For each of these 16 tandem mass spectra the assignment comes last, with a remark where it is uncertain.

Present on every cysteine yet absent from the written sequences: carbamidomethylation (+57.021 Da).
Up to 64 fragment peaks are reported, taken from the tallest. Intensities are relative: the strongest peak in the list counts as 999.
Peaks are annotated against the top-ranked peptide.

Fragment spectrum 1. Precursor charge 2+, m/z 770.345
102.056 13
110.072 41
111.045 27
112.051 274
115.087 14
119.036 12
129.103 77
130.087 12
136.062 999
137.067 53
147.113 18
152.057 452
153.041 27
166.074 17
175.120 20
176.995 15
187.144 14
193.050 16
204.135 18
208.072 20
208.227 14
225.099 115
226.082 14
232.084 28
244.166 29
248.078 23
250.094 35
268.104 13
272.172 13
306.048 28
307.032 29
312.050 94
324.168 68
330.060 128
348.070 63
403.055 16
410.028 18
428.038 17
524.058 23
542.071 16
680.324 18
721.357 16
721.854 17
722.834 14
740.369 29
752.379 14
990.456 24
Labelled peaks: 147.113 y1, 204.135 y2, 680.324 y6, 225.099 b2, 324.168 b3, 129.103 y1-H2O, 130.087 y1-NH3, 990.456 y10-H3PO4, 721.357 p-H3PO4 2+, 102.056 immonium E, 110.072 immonium H, 721.854 p-H3PO4 2+ 13C
Likeliest peptide: SHVKPSGS(+79.97)PSYEGK
Conf.: more likely than not
Could also be: SHVKPS(+79.97)GSPSYEGK (less likely)

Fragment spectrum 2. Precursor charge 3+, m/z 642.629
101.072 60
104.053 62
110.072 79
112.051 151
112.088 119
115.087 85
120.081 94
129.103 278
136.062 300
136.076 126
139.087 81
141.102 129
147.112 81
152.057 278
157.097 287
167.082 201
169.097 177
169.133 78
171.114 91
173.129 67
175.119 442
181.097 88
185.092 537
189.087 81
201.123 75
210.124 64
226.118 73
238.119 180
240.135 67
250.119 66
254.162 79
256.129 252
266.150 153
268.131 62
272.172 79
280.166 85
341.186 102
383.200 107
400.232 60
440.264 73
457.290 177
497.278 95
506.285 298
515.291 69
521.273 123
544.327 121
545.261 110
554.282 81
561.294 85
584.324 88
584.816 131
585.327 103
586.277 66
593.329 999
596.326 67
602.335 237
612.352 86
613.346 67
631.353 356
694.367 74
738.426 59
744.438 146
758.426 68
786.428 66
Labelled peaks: 175.119 y1, 457.290 y4, 544.327 y5, 631.353 y6, 744.438 y7, 185.092 b2, 256.129 b3, 440.264 y4-NH3, 613.346 y6-H2O, 506.285 y10-H3PO4 2+, 167.082 b2-H2O, 238.119 b3-H2O, 521.273 b6-H3PO4, 157.097 a2, 266.150 int PAP, 112.088 immonium R-NH3
Likeliest peptide: SPAPS(+79.97)VPTS(+79.97)PTLSSPGKR
Conf.: about even
Could also be: SPAPSVPT(+79.97)S(+79.97)PTLSSPGKR (less likely); S(+79.97)PAPSVPTS(+79.97)PTLSSPGKR (less likely)

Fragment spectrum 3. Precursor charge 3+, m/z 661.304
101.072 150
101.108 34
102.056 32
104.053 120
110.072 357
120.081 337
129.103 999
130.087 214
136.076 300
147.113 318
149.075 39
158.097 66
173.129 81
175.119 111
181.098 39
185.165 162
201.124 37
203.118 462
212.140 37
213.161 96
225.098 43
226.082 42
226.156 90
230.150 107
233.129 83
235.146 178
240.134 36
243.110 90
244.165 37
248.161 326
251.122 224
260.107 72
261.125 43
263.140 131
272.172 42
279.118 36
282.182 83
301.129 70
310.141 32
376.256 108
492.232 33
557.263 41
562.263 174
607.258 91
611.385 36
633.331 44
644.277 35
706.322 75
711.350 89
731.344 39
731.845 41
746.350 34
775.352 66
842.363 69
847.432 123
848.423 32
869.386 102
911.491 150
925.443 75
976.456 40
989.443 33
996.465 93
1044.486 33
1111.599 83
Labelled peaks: 147.113 y1, 248.161 y2, 492.232 y4, 607.258 y5, 706.322 y6, 869.386 y7, 976.456 b8, 557.263 b9 2+, 129.103 y1-H2O, 130.087 y1-NH3, 230.150 y2-H2O, 101.108 a1, 101.072 immonium Q, 102.056 immonium E, 104.053 immonium M, 110.072 immonium H, 120.081 immonium F, 136.076 immonium Y
Likeliest peptide: KFMQNPTEHYVDEDTK
Conf.: highly likely
Could also be: -

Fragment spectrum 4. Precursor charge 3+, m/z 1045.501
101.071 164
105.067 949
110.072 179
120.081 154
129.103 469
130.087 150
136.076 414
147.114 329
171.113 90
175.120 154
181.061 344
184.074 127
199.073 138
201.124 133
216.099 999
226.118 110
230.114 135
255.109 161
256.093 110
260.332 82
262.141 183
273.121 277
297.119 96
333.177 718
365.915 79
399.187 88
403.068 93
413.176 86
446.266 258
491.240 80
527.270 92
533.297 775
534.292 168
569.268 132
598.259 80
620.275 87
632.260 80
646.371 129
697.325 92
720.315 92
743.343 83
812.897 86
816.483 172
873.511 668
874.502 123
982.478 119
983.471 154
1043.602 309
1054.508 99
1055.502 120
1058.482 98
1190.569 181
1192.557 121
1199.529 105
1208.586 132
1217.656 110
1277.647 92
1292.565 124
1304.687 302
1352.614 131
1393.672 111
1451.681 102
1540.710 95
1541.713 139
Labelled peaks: 147.114 y1, 262.141 y2, 333.177 y3, 446.266 y4, 533.297 y5, 646.371 y6, 816.483 y8, 873.511 y9, 1043.602 y11, 1217.656 y13, 1304.687 y14, 216.099 b2, 273.121 b3, 129.103 y1-H2O, 130.087 y1-NH3, 1451.681 y30-NH3 2+, 199.073 b2-NH3, 255.109 b3-H2O, 256.093 b3-NH3, 413.176 b5-H2O, 171.113 int GL, 201.124 int LS, 230.114 int QT, 101.071 immonium Q, 110.072 immonium H
Likeliest peptide: SQGGTGSQQTSSHTQTQESSSGLGGLLSIADK
Conf.: highly likely
Could also be: -

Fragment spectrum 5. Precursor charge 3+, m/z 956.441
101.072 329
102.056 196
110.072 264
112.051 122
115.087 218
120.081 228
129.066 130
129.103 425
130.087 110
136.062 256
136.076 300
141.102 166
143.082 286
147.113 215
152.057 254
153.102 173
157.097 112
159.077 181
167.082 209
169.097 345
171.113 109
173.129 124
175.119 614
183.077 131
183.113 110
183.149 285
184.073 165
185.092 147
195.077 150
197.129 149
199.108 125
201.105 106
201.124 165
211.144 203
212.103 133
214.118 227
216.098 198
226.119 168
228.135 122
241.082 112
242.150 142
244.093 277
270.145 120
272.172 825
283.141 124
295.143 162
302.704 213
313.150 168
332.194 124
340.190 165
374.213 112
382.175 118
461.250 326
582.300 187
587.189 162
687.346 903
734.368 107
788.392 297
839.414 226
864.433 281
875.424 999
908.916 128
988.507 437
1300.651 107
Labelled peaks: 175.119 y1, 374.213 y4, 461.250 y5, 687.346 y7, 788.392 y8, 875.424 y9, 988.507 y10, 1300.651 y13, 587.189 b6-NH3, 216.098 int SGA, 295.143 int PSQ-H2O, 313.150 int PSQ, 340.190 int PIE, 101.072 immonium Q, 102.056 immonium E
Likeliest peptide: GCGTNNPIEIGSSLS(+79.97)PSQISTPESGAAR
Conf.: more likely than not
Could also be: GCGTNNPIEIGSS(+79.97)LSPSQISTPESGAAR (less likely); GCGTNNPIEIGS(+79.97)SLSPSQISTPESGAAR (less likely)

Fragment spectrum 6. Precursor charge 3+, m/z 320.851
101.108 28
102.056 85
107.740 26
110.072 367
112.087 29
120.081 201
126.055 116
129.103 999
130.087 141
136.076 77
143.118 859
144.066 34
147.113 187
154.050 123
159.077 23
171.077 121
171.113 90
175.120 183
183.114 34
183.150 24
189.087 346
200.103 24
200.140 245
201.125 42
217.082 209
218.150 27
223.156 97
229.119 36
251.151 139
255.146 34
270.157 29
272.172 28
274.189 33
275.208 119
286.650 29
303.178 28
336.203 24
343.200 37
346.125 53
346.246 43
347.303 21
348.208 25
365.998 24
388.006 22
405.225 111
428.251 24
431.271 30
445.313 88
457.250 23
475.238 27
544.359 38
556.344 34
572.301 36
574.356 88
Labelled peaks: 147.113 y1, 275.208 y2, 346.246 y3, 445.313 y4, 574.356 y5, 171.113 b2, 129.103 y1-H2O, 130.087 y1-NH3, 556.344 y5-H2O, 343.200 y6-H2O 2+, 143.118 a2, 346.125 int SEE, 428.251 int EVAK, 101.108 immonium K, 102.056 immonium E
Likeliest peptide: GISEEVAKK
Conf.: almost certain
Could also be: -

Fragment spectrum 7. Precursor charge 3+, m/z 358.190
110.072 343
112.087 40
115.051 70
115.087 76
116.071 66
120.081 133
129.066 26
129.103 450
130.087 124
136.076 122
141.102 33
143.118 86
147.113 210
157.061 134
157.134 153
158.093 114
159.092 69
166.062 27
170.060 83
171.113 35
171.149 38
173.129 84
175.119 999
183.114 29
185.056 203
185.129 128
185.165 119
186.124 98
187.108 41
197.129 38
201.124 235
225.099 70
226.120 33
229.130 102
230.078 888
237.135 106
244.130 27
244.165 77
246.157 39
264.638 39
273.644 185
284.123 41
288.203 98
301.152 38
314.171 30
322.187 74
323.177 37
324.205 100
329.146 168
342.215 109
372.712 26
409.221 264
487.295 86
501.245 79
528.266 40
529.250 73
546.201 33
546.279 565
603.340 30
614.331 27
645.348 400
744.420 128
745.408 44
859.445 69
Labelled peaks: 147.113 y1, 645.348 y6, 323.177 y6 2+, 744.420 y7, 372.712 y7 2+, 329.146 b3, 130.087 y1-NH3, 314.171 y6-H2O 2+, 187.108 a2, 301.152 a3
Likeliest peptide: (+42.01)-ATNVNAEALK
Conf.: about even
Could also be: -

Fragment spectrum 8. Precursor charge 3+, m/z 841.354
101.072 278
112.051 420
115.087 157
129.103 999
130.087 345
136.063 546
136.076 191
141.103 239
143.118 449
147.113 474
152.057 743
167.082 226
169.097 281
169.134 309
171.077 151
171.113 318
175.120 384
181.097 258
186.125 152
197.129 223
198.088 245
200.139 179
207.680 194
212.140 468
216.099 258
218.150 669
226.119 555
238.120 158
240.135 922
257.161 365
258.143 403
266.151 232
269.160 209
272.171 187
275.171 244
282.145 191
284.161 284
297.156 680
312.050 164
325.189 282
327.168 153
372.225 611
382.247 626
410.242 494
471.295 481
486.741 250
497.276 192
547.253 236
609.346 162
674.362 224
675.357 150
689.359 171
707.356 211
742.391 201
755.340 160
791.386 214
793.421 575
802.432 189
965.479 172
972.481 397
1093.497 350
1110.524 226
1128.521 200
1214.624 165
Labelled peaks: 147.113 y1, 218.150 y2, 972.481 y9, 486.741 y9 2+, 171.113 b2, 258.143 b3, 129.103 y1-H2O, 130.087 y1-NH3, 200.139 y2-H2O, 1128.521 y11-H3PO4, 240.135 b3-H2O, 297.156 b4-H2O, 410.242 b5-H2O, 497.276 b6-H2O, 143.118 a2, 101.072 immonium Q
Likeliest peptide: GLSGLSQSNDAS(+79.97)VSS(+79.97)PAAERDDAK
Conf.: less likely
Could also be: GLS(+79.97)GLSQSNDASVSS(+79.97)PAAERDDAK (less likely); GLSGLS(+79.97)QSNDASVSS(+79.97)PAAERDDAK (less likely); GLSGLSQS(+79.97)NDASVSS(+79.97)PAAERDDAK (less likely)

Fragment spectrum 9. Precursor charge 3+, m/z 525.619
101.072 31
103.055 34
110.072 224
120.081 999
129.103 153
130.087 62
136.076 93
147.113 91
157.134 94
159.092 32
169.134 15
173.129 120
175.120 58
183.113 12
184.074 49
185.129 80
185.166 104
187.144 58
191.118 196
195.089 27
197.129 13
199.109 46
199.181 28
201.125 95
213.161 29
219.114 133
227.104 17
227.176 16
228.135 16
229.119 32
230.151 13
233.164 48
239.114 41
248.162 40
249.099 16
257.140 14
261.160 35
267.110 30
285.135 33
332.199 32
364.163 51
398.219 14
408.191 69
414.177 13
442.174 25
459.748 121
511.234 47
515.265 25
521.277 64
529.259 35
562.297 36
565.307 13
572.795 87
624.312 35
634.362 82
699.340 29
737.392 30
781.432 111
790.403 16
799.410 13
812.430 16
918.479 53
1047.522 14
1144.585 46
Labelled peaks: 147.113 y1, 248.162 y2, 408.191 y3, 521.277 y4, 634.362 y5, 781.432 y6, 918.479 y7, 459.748 y7 2+, 1047.522 y8, 1144.585 y9, 572.795 y9 2+, 219.114 b2, 332.199 b3, 129.103 y1-H2O, 130.087 y1-NH3, 230.151 y2-H2O, 515.265 y8-H2O 2+, 191.118 a2, 157.134 int AI-CO, 169.134 int VP-CO, 185.129 int AI, 185.166 int IV-CO, 197.129 int VP, 199.109 int PE-CO, 199.181 int IL-CO, 213.161 int IV, 227.104 int PE, 227.176 int IL, 233.164 int FI-CO, 239.114 int EH-CO, 249.099 int EH-H2O, 257.140 int HF-CO, 261.160 int FI, 267.110 int EH, 285.135 int HF, 364.163 int PEH, 398.219 int HFI, 414.177 int EHF, 511.234 int PEHF, 624.312 int PEHFI, 110.072 immonium H, 120.081 immonium F
Likeliest peptide: FAIVPEHFILCTK
Conf.: almost certain
Could also be: -

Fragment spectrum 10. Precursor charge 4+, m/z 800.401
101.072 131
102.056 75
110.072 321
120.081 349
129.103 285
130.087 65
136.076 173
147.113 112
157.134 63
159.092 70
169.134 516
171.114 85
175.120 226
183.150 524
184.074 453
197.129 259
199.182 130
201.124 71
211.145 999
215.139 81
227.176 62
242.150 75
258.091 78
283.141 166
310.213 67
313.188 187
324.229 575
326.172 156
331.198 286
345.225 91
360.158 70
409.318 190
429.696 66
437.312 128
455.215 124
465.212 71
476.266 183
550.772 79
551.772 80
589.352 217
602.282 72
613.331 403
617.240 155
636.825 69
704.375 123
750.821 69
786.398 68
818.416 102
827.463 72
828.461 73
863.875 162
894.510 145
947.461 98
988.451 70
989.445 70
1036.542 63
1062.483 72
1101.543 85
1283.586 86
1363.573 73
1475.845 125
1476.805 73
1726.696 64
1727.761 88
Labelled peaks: 175.120 y1, 345.225 y3, 476.266 y4, 589.352 y5, 704.375 y6, 818.416 y7, 947.461 y8, 1062.483 y9, 1363.573 y12, 750.821 y13 2+, 863.875 y15 2+, 1283.586 y22 2+, 211.145 b2, 324.229 b3, 437.312 b4, 183.150 a2, 409.318 a4, 169.134 int PV-CO, 171.114 int VA, 197.129 int PV, 199.182 int LI-CO, 227.176 int LI, 310.213 int IPV, 326.172 int PVE, 360.158 int DLM, 455.215 int PVEE, 602.282 int PVEEF, 102.056 immonium E, 110.072 immonium H, 120.081 immonium F
Likeliest peptide: LPLIPVEEFLALHPEHADDDENDLMVAR
Conf.: almost certain
Could also be: -

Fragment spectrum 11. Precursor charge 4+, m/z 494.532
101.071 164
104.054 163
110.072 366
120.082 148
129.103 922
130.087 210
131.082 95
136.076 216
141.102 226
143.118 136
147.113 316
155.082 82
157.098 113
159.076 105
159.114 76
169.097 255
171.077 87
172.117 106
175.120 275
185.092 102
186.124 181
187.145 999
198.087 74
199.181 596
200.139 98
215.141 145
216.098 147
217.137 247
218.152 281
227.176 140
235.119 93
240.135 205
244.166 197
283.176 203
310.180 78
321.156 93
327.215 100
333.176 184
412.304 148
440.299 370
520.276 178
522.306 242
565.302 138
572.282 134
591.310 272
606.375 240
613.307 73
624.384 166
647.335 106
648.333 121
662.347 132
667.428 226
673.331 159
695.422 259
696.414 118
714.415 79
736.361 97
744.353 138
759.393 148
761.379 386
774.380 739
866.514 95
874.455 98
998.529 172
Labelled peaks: 147.113 y1, 218.152 y2, 520.276 y6, 591.310 y7, 662.347 y8, 998.529 y12, 327.215 b3, 440.299 b4, 624.384 b6, 695.422 b7, 129.103 y1-H2O, 130.087 y1-NH3, 200.139 y2-H2O, 606.375 b6-H2O, 412.304 a4, 667.428 a7, 198.087 int AGS-H2O, 216.098 int AGS, 240.135 int PAA, 283.176 int PGK, 522.306 int PGKPAA
Likeliest peptide: RGILPSAPGKPAAPAAGSASAK
Conf.: almost certain
Could also be: -

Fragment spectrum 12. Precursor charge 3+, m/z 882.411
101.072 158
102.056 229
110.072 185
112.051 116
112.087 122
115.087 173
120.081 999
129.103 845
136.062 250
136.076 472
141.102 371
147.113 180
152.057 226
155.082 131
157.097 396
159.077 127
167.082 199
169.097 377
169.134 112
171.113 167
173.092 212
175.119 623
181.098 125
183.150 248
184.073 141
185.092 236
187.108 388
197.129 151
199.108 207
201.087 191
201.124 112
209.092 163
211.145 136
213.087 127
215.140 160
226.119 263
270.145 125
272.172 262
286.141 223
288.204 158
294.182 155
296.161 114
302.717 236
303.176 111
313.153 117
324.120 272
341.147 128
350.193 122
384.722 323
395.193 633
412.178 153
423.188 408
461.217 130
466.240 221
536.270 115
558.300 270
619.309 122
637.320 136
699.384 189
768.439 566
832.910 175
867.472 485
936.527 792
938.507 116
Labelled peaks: 175.119 y1, 272.172 y2, 558.300 y5, 768.439 y7, 384.722 y7 2+, 936.527 y9, 832.910 y16-H3PO4 2+, 209.092 b2-H2O, 324.120 b3-H2O, 423.188 b4-H2O, 536.270 b5-H2O, 637.320 b6-H2O, 102.056 a1, 199.108 a2, 101.072 immonium Q, 112.087 immonium R-NH3
Likeliest peptide: EPDVITIDDNSPMTT(+79.97)PAPLGQTPR
Conf.: about even
Could also be: EPDVITIDDNS(+79.97)PMTTPAPLGQTPR (less likely); EPDVITIDDNSPMT(+79.97)TPAPLGQTPR (less likely)

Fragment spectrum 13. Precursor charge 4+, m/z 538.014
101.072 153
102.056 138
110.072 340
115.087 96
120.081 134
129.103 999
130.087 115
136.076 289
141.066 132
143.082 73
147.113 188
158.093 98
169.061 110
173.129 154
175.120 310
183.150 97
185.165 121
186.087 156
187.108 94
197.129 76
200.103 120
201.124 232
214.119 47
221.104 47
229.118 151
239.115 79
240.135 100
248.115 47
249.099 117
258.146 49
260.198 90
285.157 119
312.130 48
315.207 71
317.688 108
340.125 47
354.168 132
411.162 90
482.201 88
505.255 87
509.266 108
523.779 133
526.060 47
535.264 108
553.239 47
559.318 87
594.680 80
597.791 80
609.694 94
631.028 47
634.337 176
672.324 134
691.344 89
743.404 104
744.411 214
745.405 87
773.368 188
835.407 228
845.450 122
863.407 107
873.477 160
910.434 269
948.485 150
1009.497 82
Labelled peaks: 175.120 y1, 535.264 y5, 672.324 y6, 773.368 y7, 910.434 y8, 1009.497 y9, 505.255 y9 2+, 597.791 y11 2+, 186.087 b2, 169.061 b2-NH3, 340.125 b5-NH3, 411.162 b6-NH3, 482.201 b7-NH3, 553.239 b8-NH3, 158.093 a2, 200.103 int GAA, 214.119 int AAA, 285.157 int VNA, 101.072 immonium Q, 110.072 immonium H
Likeliest peptide: ANGGGAAAAQSVNAVHTHTAMGR
Conf.: highly likely
Could also be: -

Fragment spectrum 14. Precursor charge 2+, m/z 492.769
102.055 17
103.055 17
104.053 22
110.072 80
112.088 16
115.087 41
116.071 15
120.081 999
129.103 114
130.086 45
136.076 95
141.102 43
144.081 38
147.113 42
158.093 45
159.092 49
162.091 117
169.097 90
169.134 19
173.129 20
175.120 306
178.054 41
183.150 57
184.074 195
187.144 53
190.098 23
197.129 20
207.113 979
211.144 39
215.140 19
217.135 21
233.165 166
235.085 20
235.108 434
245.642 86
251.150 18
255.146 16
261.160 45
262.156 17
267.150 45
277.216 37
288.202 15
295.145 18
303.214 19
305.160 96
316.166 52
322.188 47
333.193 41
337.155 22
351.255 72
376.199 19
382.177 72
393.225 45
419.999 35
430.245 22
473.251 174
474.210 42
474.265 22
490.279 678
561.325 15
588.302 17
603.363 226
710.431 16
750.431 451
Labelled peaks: 175.120 y1, 322.188 y2, 393.225 y3, 490.279 y4, 245.642 y4 2+, 603.363 y5, 750.431 y6, 235.108 b2, 382.177 b3, 158.093 y1-NH3, 305.160 y2-NH3, 376.199 y3-NH3, 473.251 y4-NH3, 207.113 a2, 141.102 int PA-CO, 169.097 int PA, 183.150 int LP-CO, 211.144 int LP, 233.165 int FL-CO, 261.160 int FL, 267.150 int FF-CO, 295.145 int FF, 316.166 int PAF, 112.088 immonium R-NH3, 120.081 immonium F
Likeliest peptide: SFFLPAFR
Conf.: almost certain
Could also be: -

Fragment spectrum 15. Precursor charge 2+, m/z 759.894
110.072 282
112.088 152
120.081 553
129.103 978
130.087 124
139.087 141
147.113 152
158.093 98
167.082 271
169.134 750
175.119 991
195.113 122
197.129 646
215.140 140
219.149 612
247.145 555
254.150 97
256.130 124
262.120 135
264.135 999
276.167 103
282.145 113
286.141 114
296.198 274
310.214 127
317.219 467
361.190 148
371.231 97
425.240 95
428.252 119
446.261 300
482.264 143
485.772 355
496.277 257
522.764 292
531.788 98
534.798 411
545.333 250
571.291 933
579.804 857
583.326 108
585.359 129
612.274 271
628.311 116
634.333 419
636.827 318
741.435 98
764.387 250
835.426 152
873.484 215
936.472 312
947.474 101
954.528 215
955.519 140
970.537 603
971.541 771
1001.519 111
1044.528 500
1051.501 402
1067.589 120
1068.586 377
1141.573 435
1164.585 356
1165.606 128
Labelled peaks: 175.119 y1, 276.167 y2, 764.387 y7, 835.426 y8, 936.472 y9, 1051.501 y10, 1164.585 y11, 256.130 b3, 158.093 y1-NH3, 112.088 immonium R-NH3
Likeliest peptide: SAPVLDTASQVSSTR
Conf.: highly likely
Could also be: VFNPPSSRPFNTR (less likely)

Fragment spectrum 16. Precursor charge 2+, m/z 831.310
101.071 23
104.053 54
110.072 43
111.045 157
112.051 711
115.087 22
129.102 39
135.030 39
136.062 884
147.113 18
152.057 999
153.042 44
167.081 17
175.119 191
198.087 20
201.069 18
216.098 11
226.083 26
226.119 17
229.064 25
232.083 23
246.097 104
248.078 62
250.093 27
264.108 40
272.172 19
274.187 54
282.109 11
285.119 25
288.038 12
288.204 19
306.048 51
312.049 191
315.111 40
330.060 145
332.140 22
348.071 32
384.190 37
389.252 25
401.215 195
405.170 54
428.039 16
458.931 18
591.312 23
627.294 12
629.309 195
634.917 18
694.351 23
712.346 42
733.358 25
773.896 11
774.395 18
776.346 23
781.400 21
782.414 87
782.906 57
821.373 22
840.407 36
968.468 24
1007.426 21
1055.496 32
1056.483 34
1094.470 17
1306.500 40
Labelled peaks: 175.119 y1, 288.204 y2, 389.252 y3, 591.312 y5, 821.373 y7, 1007.426 y9, 1094.470 y10
Likeliest peptide: TS(+79.97)PSDSGEDDSDTIR
Conf.: about even
Could also be: TSPS(+79.97)DSGEDDSDTIR (less likely); T(+79.97)SPSDSGEDDSDTIR (less likely)

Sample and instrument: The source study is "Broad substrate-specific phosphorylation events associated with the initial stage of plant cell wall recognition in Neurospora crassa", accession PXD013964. The material is from Neurospora crassa. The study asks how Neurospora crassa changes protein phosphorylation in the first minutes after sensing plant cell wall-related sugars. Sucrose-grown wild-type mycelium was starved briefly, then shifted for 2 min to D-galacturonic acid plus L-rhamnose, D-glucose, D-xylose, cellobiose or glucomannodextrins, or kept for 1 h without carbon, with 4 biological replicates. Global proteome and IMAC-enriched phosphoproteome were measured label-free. Proteins were digested with trypsin. Spectrometer: Q Exactive.